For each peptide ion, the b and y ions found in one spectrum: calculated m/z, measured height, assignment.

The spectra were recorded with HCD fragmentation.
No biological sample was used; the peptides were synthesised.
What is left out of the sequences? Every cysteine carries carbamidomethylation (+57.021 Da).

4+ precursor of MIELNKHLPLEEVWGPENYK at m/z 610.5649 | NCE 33
147.113	19	y1+
245.132	27	b2+
310.176	7	y2+
325.661	28	y5++
354.172	27	y6++
374.174	21	b3+
424.219	15	y3+
447.211	11	y7++
553.262	14	y4+
595.342	6	b10++
601.301	6	b5+
650.314	54	y5+
659.863	17	b11++
707.336	100	y6+
724.384	58	b12++
773.919	20	b13++
893.415	41	y7+
979.539	20	b8+

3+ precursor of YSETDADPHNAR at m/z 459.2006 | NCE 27
175.119	3	y1+
246.156	3	y2+
249.133	13	y4++
251.103	15	b2+
297.659	100	y5++
355.172	4	y6++
360.199	14	y3+
380.145	1	b3+
390.691	11	y7++
448.204	12	y8++
481.193	1	b4+
497.258	12	y4+
498.728	33	y9++
563.250	16	y10++
594.311	61	y5+
596.220	2	b5+
606.766	32	y11++
667.257	1	b6+
709.338	10	y6+
780.375	6	y7+
782.284	2	b7+
895.402	7	y8+
996.449	5	y9+

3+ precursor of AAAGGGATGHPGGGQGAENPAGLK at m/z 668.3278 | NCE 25
143.081	49	b2+
147.113	2	y1+
214.119	21	b3+
260.197	1	y2+
271.140	10	b4+
317.218	2	y3+
328.162	5	b5+
364.701	1	y7++
385.183	6	b6+
428.730	1	y9++
456.220	4	b7+
485.308	5	y5+
492.759	1	y10++
510.236	1	b14++
557.268	2	b8+
574.266	1	b15++
578.291	4	y13++
599.351	4	y6+
602.776	1	b16++
614.289	1	b9+
626.818	17	y14++
638.295	1	b17++
695.347	3	y15++
723.858	17	y16++
728.394	4	y7+
751.348	3	b10+
759.838	1	b19++
774.382	34	y17++
799.431	2	y8+
809.900	19	y18++
838.411	29	y19++
856.452	7	y9+
866.922	52	y20++
895.432	100	y21++
930.951	66	y22++
966.470	2	y23++
1041.532	1	y11+
1252.628	9	y14+

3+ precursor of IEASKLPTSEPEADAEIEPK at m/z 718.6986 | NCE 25
147.113	3	y1+
187.108	1	y3++
243.134	43	b2+
244.166	18	y2+
314.171	5	b3+
373.208	4	y3+
401.203	2	b4+
420.745	1	b8++
486.292	4	y4+
528.782	8	b10++
529.298	9	b5+
549.769	100	y10++
614.291	1	y11++
615.335	4	y5+
641.830	3	b12++
642.382	9	b6+
677.348	4	b13++
686.372	9	y6+
734.862	2	b14++
756.857	6	y14++
770.380	2	b15++
801.399	11	y7+
813.399	4	y15++
834.902	1	b16++
840.483	3	b8+
872.436	16	y8+
877.446	4	y16++
891.444	2	b17++
920.962	7	y17++
927.515	2	b9+
956.481	40	y18++
1001.479	6	y9+
1021.002	12	y19++
1056.557	23	b10+
1098.531	27	y10+
1512.706	5	y14+

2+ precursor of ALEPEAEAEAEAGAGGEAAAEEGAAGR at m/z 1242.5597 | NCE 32
175.119	9	y1+
185.128	21	b2+
232.140	18	y2+
303.178	16	y3+
314.171	9	b3+
374.215	5	y4+
411.224	2	b4+
431.236	42	y5+
540.266	8	b5+
560.279	30	y6+
611.304	16	b6+
689.321	25	y7+
740.346	22	b7+
760.358	36	y8+
811.383	18	b8+
831.396	26	y9+
902.433	33	y10+
940.426	15	b9+
1011.463	11	b10+
1031.475	10	y11+
1085.978	21	y24++
1088.497	26	y12+
1140.505	7	b11+
1145.518	79	y13+
1211.543	4	b12+
1216.555	31	y14+
1268.564	3	b13+
1273.577	100	y15+
1339.601	3	b14+
1344.614	80	y16+
1473.656	44	y17+
1544.694	49	y18+
1673.736	24	y19+
1744.773	22	y20+
1873.816	10	y21+
1944.853	5	y22+

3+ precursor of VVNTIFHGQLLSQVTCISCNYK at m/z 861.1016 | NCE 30
147.113	7	y1+
199.144	19	b2+
310.176	5	y2+
414.235	7	b4+
424.219	13	y3+
498.767	6	b9++
555.309	15	b10++
584.250	15	y4+
611.851	5	b11++
671.282	62	y5+
768.930	6	b14++
784.366	22	y6+
811.446	7	b7+
944.396	44	y7+
996.526	25	b9+
1045.444	100	y8+
1109.610	39	b10+
1144.513	27	y9+
1192.080	7	y20++
1222.694	22	b11+
1359.603	21	y11+

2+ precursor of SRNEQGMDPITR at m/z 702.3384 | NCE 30
175.119	10	y1+
244.140	1	b2+
486.303	100	y4+
487.226	3	b4+
601.330	1	y5+
789.392	4	y7+
803.346	1	b7+
917.451	3	y8+
918.373	93	b8+
1128.510	3	b10+
1160.536	3	y10+
1229.558	1	b11+

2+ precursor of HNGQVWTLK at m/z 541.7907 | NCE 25
147.113	30	y1+
252.109	61	b2+
260.197	23	y2+
361.245	15	y3+
412.196	10	b7++
437.189	4	b4+
536.258	17	b5+
547.324	20	y4+
646.392	6	y5+
722.337	14	b6+
823.385	22	b7+
831.472	72	y7+
936.469	26	b8+
945.515	100	y8+

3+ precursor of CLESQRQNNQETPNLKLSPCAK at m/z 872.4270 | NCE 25
147.113	9	y1+
274.122	10	b2+
475.233	40	y4+
562.265	25	y5+
564.316	100	y10++
614.840	84	y11++
629.783	27	b10++
675.349	14	y6+
694.305	42	b11++
744.828	72	b12++
803.444	14	y7+
906.918	13	b15++
1027.508	13	b17++
1071.024	40	b18++
1107.058	11	y19++
1127.624	100	y10+
1171.579	37	y20++
1228.672	27	y11+
1235.084	30	b21++
1488.650	37	b12+

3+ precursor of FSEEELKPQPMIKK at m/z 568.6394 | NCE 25
147.113	11	y1+
235.108	33	b2+
275.208	5	y2+
308.696	2	y5++
364.150	2	b3+
421.252	12	y7++
485.299	9	y8++
493.193	5	b4+
541.841	12	y9++
544.767	3	b9++
606.363	18	y10++
616.385	8	y5+
622.235	2	b5+
670.884	44	y11++
735.405	100	y12++
778.921	92	y13++
841.496	13	y7+
960.467	18	b8+
969.591	1	y8+

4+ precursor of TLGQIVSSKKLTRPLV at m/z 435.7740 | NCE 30
118.086	4	y1+
215.139	29	b2+
231.170	2	y2+
272.160	4	b3+
328.223	6	y3+
376.908	2	y10+++
400.219	18	b4+
409.931	2	y11+++
413.779	5	y7++
447.626	1	y12+++
477.827	10	y8++
503.975	4	b14+++
509.319	8	y14+++
513.303	11	b5+
521.343	13	y9++
547.014	4	y15+++
564.859	100	y10++
585.372	18	y5+
614.393	72	y11++
670.935	62	y12++
698.456	26	y6+
734.964	3	y13++
755.459	2	b14++
763.475	14	y14++
826.551	22	y7+
954.646	2	y8+
1041.678	1	y9+
1128.710	3	y10+

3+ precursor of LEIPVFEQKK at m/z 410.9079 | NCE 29
147.113	5	y1+
243.134	31	b2+
275.208	2	y2+
356.218	3	b3+
389.727	2	y6++
403.266	3	y3+
438.253	100	y7++
453.271	4	b4+
494.795	23	y8++
532.309	7	y4+
559.316	5	y9++
679.377	26	y5+
778.446	10	y6+
875.499	23	y7+

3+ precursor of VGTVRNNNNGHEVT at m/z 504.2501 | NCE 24
110.071	1	H immonium
120.066	12	y1+
157.097	12	b2+
219.134	3	y2+
257.161	1	b5++
258.145	3	b3+
348.177	1	y3+
357.213	1	b4+
371.204	1	b7++
385.675	1	y7++
428.225	2	b8++
485.235	2	y4+
485.247	2	b9++
542.257	4	y5+
577.768	5	y10++
582.287	2	b11++
627.303	10	y11++
646.808	39	b12++
656.300	5	y6+
677.827	37	y12++
696.342	15	b13++
706.337	100	y13++
741.400	1	b7+
770.343	1	y7+
855.443	1	b8+

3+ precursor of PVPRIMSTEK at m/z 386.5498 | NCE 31
147.113	44	y1+
197.128	21	b2+
276.155	7	y2+
377.203	4	y3+
464.235	6	y4+
481.260	100	y8++
530.795	22	y9++
595.276	2	y5+
708.360	3	y6+